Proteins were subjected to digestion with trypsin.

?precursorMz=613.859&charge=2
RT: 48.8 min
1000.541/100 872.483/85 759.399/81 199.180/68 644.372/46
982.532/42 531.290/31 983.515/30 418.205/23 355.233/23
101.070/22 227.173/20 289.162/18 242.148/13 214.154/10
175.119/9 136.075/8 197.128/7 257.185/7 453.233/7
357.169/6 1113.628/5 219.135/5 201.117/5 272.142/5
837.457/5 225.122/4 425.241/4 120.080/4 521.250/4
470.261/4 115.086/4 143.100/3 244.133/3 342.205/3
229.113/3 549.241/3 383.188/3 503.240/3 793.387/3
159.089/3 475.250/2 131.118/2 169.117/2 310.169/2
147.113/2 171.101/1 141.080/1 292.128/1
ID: LIQLDLIENR
Probability correct: 99%
Modifications: none; Elemental formula: C54H95N15O17; Backbone bonds with an ion: 9 of 9; Measured neutral mass: 1225.703 Da
Peak annotations:
1000.541/100[y8] 872.483/85[y7] 759.399/81[y6] 199.180/68[a2] 644.372/46[y5]
982.532/42[y8-H2O] 531.290/31[y4] 983.515/30[y8-NH3] 418.205/23[y3] 355.233/23[b3]
101.070/22[imm Q] 227.173/20[b2] 289.162/18[y2] 242.148/13[internal-IQ] 214.154/10[internal-IQ-CO]
175.119/9[y1] 136.075/8[unknown] 197.128/7[unknown] 257.185/7[unknown] 453.233/7[unknown]
357.169/6[unknown] 1113.628/5[y9] 219.135/5[unknown] 201.117/5[unknown] 272.142/5[unknown]
837.457/5[unknown] 225.122/4[unknown] 425.241/4[unknown] 120.080/4[unknown] 521.250/4[unknown]
470.261/4[internal-IQLD] 115.086/4[unknown] 143.100/3[unknown] 244.133/3[unknown] 342.205/3[internal-LDL]
229.113/3[unknown] 549.241/3[unknown] 383.188/3[unknown] 503.240/3[unknown] 793.387/3[unknown]
159.089/3[unknown] 475.250/2[unknown] 131.118/2[unknown] 169.117/2[unknown] 310.169/2[unknown]
147.113/2[unknown] 171.101/1[unknown] 141.080/1[unknown] 292.128/1[unknown]